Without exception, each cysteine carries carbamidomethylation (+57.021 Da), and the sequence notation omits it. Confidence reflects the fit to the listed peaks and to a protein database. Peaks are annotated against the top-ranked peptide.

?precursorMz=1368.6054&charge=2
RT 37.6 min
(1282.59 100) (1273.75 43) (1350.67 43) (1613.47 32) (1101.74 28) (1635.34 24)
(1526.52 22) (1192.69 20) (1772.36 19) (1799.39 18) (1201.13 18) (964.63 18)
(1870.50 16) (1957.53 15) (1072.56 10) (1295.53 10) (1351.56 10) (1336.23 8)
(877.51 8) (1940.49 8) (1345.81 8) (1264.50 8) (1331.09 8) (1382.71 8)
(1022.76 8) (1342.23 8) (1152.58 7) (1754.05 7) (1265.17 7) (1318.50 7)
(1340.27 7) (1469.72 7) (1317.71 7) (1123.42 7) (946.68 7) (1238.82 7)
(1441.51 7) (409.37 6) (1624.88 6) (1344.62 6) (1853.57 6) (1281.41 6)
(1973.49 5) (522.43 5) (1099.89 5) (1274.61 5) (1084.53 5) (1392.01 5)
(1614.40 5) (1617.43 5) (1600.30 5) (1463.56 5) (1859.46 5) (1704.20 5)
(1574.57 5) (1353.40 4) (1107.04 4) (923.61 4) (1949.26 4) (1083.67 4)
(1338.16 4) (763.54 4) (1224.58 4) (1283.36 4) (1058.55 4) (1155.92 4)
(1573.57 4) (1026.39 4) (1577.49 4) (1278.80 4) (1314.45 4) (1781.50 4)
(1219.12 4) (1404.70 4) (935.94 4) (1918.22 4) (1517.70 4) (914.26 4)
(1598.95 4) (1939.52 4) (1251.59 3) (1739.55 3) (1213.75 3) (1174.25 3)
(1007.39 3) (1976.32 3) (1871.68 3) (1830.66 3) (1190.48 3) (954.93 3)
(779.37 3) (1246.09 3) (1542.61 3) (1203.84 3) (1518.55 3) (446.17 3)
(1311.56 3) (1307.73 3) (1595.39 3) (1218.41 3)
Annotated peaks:
1282.59: y22 2+
1273.75: y22-H2O 2+
1613.47: y15
1635.34: b15
1526.52: y14
1772.36: b16
1799.39: y16
1201.13: y21 2+
964.63: y8
1870.50: y17
1957.53: y18
1072.56: y19 2+
1295.53: y11
1336.23: b12-H2O
877.51: y7 or b16-H2O 2+
1940.49: y18-NH3
1441.51: b13
1853.57: y17-NH3
1973.49: b18
1614.40: y15 isotope
1617.43: b15-H2O
1859.46: b17
1871.68: y17 isotope
Candidate: GDYPCWSAWSGSSGHHSNQLLSFR (0.99)
Modified residues: only the fixed ones; Calculated mass: 2735.1935 Da; Matched intensity: 48%; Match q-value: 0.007; From protein: Beta-crystallin A2 (Cryba2, F7ET28); Order not fixed by the main ion series: G1-D2, P4-C5, G11-S13, G14-H15, Q19-R24

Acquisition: The material is from Rattus norvegicus. The sample: strain: Brown Norway; material: retina. Digest: trypsin. The instrument in this experiment was LTQ Orbitrap Velos. Low-resolution MS/MS; allow 0.5 m/z on fragment masses.